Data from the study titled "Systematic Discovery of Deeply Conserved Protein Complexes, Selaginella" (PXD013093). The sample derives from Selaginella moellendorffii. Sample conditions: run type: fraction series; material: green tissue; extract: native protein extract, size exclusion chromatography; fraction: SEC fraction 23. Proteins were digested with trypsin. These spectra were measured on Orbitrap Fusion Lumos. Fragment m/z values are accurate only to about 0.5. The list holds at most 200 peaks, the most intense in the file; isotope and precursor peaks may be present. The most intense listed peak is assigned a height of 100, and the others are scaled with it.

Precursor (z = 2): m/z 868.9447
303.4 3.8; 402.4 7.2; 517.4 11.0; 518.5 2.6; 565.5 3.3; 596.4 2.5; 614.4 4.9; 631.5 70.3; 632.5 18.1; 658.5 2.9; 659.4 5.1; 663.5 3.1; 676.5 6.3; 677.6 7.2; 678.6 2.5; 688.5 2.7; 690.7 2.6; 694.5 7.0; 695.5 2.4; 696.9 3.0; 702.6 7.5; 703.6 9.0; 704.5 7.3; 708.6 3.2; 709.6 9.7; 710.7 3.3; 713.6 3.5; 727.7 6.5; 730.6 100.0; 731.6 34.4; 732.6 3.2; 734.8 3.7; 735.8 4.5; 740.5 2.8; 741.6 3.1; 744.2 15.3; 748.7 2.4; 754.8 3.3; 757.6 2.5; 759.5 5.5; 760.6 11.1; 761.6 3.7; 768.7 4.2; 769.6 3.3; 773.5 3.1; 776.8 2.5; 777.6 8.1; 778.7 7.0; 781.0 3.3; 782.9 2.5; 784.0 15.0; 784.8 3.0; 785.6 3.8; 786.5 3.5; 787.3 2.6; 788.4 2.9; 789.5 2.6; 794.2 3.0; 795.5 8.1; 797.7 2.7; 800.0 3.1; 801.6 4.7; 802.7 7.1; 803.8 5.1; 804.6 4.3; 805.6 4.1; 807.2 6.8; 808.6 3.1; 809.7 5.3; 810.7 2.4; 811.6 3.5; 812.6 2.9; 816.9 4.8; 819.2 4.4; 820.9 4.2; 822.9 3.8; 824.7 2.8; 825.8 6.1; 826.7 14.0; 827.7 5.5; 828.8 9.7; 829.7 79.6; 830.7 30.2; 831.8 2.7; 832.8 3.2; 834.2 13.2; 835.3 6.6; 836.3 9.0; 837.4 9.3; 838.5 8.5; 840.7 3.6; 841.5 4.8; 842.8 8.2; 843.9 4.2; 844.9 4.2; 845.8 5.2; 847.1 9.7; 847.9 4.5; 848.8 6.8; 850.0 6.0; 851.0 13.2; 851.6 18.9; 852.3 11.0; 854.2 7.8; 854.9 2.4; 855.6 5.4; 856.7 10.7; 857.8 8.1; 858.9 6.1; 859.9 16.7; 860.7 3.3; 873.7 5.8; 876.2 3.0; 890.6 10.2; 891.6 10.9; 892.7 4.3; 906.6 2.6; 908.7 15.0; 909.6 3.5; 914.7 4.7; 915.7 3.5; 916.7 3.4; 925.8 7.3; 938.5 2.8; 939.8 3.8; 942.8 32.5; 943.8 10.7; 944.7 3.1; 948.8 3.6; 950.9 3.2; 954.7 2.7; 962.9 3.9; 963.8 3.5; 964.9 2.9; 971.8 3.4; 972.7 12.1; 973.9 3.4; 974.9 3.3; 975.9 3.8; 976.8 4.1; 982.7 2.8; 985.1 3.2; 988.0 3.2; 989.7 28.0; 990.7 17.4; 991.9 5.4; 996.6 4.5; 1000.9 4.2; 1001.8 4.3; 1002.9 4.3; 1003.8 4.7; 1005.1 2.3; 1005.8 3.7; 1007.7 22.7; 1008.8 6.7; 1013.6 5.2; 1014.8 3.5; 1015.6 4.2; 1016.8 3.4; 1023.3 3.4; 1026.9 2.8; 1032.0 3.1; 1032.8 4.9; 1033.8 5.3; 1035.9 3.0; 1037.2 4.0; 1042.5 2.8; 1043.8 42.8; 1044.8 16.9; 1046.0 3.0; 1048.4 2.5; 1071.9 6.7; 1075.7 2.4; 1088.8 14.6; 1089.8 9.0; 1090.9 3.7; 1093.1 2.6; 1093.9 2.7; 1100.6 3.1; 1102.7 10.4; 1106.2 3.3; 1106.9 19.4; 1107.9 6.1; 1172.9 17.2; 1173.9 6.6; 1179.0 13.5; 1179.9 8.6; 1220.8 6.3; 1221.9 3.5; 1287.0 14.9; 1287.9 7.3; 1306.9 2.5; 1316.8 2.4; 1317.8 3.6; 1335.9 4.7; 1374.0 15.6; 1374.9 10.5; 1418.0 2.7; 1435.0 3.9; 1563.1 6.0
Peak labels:
y2	303.4
y3	402.4
y4	517.4
y4+i	518.5
b5	565.5
y5	631.5
y5+i	632.5
b6-H2O	676.5
b6-NH3	677.6
b6-NH3+i	678.6
b6	694.5
b6+i	695.5
y6-NH3	713.6
y6	730.6
y6+i	731.6
y13^2	744.2
b7-H2O	777.6
b7	795.5
y7	829.7
y7+i	830.7
b8-H2O	890.6
b8-NH3	891.6
b8-NH3+i	892.7
b8	908.7
b8+i	909.6
y8-NH3	925.8
y8	942.8
y8+i	943.8
b9-H2O	989.7
b9	1007.7
b9+i	1008.8
y9	1043.8
y9+i	1044.8
b10-H2O	1088.8
b10-H2O+i	1089.8
b10	1106.9
b10+i	1107.9
y10	1172.9
y10+i	1173.9
b11	1220.8
b11+i	1221.9
y11	1287.0
y11+i	1287.9
b12-H2O	1317.8
b12	1335.9
y12	1374.0
y12+i	1374.9
b14	1563.1
First choice: YSLSNETLVVNDVQR
How sure: 99%
Chemical formula: C74H121N21O27
Precursor mass error: +0.4 ppm
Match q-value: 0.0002
Observed mass: 1735.875 Da